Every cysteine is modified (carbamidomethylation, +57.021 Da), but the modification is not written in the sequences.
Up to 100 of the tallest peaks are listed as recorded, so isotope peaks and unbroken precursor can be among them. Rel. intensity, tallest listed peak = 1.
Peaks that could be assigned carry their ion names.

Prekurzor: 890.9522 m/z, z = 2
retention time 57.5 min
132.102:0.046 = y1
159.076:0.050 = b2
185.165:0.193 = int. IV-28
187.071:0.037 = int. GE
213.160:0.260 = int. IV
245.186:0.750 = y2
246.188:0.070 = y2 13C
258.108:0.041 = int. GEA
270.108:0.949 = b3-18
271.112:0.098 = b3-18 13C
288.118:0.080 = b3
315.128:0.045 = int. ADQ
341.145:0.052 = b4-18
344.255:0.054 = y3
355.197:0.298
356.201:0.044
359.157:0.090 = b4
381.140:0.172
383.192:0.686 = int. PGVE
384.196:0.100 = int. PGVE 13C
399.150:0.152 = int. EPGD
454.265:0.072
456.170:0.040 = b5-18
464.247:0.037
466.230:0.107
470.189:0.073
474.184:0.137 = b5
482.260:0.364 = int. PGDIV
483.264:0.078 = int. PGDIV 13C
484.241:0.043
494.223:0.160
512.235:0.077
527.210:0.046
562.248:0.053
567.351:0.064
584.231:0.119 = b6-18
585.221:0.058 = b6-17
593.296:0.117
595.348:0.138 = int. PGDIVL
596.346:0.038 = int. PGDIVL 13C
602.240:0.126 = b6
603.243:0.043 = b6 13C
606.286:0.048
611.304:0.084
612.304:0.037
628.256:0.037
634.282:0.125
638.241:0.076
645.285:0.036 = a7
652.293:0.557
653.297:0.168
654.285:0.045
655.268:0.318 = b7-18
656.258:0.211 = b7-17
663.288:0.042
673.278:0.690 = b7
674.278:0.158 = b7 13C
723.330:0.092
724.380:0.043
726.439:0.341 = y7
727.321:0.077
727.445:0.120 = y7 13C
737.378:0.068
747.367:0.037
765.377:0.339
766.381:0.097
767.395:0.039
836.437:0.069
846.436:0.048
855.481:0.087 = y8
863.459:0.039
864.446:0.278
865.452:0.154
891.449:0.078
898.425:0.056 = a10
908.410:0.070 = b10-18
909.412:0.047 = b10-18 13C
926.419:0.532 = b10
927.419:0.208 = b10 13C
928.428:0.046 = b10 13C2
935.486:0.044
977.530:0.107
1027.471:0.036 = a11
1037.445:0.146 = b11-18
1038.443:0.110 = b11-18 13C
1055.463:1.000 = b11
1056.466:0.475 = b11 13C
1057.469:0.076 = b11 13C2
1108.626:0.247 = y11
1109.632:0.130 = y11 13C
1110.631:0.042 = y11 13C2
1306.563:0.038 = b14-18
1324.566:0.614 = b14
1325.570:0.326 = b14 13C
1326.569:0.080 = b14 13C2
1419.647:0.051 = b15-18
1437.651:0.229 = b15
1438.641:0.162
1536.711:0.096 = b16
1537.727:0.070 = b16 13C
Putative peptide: TGEADQAPGVEPGDIVLL
Probability correct: 99%
Mods: none | Chemical formula: C77H125N19O29 | Theoretical neutral mass: 1779.8891 Da | Precursor mass error: +0.4 ppm | Intensity explained: 73% | Bond coverage: 12 of 17 | Protein match: DnaJ homolog subfamily A member 2 (DNAJA2, O60884) | Species: Homo sapiens | Observed mass: 1779.890 Da | Order not shown by the fragments: T1-G2, P8-V10, P12-D14

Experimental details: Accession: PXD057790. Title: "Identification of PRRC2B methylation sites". The sample originates from Homo sapiens. Anti-HA immunoprecipitation from HEK 293T cells; S-trap digestion with chymotrypsin, reduction and alkylation, Oasis HLB cleanup; nanoAcquity nanoLC on Q Exactive Plus, DDA Top10; Proteome Discoverer search for arginine methylation. The sample: strain: HEK 293T; extract: chymotrypsin digest. Proteolysis was carried out with chymotrypsin. MS/MS fragmentation: HCD.